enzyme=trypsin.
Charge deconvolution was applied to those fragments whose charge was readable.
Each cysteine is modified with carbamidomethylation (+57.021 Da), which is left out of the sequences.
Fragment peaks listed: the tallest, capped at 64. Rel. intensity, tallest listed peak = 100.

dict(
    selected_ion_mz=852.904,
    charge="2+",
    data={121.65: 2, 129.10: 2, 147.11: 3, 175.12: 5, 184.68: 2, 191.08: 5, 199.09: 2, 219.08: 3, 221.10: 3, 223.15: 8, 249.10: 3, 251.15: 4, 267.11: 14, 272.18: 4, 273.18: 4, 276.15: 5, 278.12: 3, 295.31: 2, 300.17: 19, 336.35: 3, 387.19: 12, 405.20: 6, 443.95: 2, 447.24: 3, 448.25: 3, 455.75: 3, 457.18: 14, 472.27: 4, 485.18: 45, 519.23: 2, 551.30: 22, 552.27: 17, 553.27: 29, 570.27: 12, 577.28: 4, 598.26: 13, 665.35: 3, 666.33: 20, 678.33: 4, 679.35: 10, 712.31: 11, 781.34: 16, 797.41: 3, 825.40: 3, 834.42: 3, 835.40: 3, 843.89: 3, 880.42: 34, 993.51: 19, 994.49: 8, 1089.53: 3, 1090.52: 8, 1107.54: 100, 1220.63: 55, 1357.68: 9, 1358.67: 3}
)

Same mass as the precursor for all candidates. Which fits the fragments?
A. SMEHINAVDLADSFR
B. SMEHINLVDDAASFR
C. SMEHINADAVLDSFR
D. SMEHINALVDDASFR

B: SMEHINLVDDAASFR. The b and y ions that match come to 10 for A, 15 for B, 10 for C and 10 for D.

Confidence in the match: 99%
Assignments: 1107.54 y10, 1220.63 y11, 485.18 b4, 880.42 y8, 551.30 y5, 666.33 y6, 993.51 y9, 781.34 y7, 267.11 internal EH, 457.18 a4, 598.26 b5, 570.27 a5, 712.31 b6, 679.35 y12++, 1357.68 y12, 223.15 internal HI-CO, 1090.52 y10-NH3, 175.12 y1, 191.08 a2, 251.15 internal HI, 249.10 internal EH-H2O, 843.89 prec-H2O++, 825.40 b7, 219.08 b2, 1089.53 y10-H2O